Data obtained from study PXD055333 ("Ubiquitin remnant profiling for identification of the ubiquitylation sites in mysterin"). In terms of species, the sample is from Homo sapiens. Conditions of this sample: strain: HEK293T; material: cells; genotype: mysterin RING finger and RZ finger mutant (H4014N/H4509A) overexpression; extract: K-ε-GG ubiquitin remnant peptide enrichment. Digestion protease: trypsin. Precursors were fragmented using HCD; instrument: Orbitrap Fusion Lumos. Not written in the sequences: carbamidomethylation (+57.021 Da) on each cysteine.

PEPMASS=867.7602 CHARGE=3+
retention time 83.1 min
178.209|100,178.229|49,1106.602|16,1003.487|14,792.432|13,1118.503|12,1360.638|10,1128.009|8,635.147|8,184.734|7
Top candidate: LQDELSDVIDIK(+114.04)DPDFTPAAER
P(correct): 0.60
Peak annotations: 1003.487 [y9], 1118.503 [y10], 1360.638 [y11]